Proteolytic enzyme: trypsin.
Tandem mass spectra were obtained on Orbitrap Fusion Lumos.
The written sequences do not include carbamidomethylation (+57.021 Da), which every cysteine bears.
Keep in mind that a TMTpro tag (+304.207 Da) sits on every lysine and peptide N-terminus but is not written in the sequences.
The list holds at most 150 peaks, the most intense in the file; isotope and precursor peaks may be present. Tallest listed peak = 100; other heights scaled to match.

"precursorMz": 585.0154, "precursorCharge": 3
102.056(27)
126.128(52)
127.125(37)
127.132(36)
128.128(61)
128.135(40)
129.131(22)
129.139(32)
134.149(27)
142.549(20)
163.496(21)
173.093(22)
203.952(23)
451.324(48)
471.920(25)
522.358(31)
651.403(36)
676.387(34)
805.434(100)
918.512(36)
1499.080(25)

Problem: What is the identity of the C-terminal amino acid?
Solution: The residue is lysine (K).

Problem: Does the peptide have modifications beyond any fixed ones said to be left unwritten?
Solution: No, none.

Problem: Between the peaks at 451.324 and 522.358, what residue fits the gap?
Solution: The separation is 71.034, consistent with alanine (A) at residue mass 71.037.

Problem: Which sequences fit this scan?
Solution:
1) EIEELLAEAK | firm

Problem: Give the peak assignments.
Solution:
- Imm-E, 102.056
- reporter, 126.128
- reporter, 127.125
- reporter, 127.132
- reporter, 128.128
- reporter, 128.135
- reporter, 129.131
- reporter, 129.139
- reporter, 134.149
- y1, 451.324
- y2, 522.358
- y3, 651.403
- b3, 676.387
- b4, 805.434
- b5, 918.512

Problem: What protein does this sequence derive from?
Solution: BTB/POZ domain-containing adapter for CUL3-mediated RhoA degradation protein 3 (Kctd10, Q922M3), residues 104 to 113.

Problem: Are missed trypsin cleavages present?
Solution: Missed sites: 0.